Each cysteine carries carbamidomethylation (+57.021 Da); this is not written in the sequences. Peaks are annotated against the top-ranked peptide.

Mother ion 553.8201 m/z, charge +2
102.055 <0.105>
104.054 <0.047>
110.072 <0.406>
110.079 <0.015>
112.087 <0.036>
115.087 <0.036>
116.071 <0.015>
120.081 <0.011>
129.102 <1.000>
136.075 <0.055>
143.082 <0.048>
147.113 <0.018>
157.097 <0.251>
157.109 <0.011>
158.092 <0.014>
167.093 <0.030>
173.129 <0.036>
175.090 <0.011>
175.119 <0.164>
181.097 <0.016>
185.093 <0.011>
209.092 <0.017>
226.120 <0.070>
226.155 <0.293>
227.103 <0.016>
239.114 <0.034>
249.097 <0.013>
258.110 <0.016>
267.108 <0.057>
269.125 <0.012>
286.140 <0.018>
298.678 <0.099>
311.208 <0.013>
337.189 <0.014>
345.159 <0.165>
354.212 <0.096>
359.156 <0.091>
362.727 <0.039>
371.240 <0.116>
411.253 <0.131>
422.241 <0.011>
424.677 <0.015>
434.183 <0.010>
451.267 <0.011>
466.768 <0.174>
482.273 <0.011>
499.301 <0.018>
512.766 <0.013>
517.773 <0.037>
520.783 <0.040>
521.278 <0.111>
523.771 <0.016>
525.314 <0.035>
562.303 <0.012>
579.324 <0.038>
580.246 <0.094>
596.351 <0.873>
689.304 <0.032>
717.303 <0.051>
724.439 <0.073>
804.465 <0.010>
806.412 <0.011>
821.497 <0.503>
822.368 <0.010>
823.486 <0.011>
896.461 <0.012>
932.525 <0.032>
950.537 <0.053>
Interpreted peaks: 175.119 is y1; 371.240 is y3; 499.301 is y4; 596.351 is y5; 298.678 is y5++; 724.439 is y6; 362.727 is y6++; 821.497 is y7; 411.253 is y7++; 950.537 is y8; 525.314 is y9++; 157.097 is b2; 286.140 is b3; 932.525 is b9; 466.768 is b9++; 157.109 is y1-H2O; 158.092 is y1-NH3; 354.212 is y3-NH3; 482.273 is y4-NH3; 579.324 is y5-NH3; 804.465 is y7-NH3; 129.102 is a2; 209.092 is int EP-H2O; 226.120 is int PQ; 226.155 is int PK; 227.103 is int EP; 422.241 is int PQPV; 451.267 is int PKPQ; 102.055 is E immonium; 112.087 is R-NH3 immonium
Top hit: GVEPKPQPVR (confidence 99%)
Molecular formula: C49H83N15O14
Theoretical neutral mass: 1105.6244 Da
Explained intensity: 72%
Backbone bonds with an ion: 8 of 9
Taxon: Neurospora crassa
Precursor neutral mass: 1105.626 Da
Order not shown by the fragments: P8-V9

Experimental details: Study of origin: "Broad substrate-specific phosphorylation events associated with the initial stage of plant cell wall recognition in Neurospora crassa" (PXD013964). Source species: Neurospora crassa. The sample: strain: FGSC 2489; genotype: wild type; medium: Vogel's salts, pre-grown on 2% sucrose; treatment: glucomannodextrins; dose: 2 mM; time: 2 minute. Protein digestion was performed with trypsin. The measurements were made on Q Exactive.